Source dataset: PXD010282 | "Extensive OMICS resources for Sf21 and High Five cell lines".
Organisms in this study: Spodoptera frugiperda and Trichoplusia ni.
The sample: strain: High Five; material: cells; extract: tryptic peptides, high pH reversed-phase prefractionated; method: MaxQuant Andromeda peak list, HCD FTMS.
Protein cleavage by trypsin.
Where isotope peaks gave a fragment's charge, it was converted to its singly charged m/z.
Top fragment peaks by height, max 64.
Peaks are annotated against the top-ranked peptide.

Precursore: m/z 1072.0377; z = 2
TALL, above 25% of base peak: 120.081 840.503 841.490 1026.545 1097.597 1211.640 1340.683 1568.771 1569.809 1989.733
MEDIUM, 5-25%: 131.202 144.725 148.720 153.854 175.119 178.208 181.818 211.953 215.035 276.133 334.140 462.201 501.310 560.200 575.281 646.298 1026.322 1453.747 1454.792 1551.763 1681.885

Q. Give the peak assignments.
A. y1 +R at 175.119; y5 at 501.310; y8 +PLE at 840.503; y10 +GE at 1026.545; y11 +A at 1097.597; y12 +N at 1211.640; y13 +E at 1340.683; y14 +L at 1453.747; y15 +D at 1568.771; y16 +L at 1681.885; b3 +DAF at 334.140; b4 +Q at 462.201; b5 +L at 575.281; y15-NH3 at 1551.763; int(FQ) at 276.133; imm(F) at 120.081

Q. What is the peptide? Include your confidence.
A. DAFQLDLENAGEPLEALAAR, probability 0.99

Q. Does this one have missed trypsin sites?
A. No site was missed.

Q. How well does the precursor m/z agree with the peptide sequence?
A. Taking 1072.0369 as the calculated m/z, the error equals +0.7 ppm.

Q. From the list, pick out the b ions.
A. b3, b4 and b5.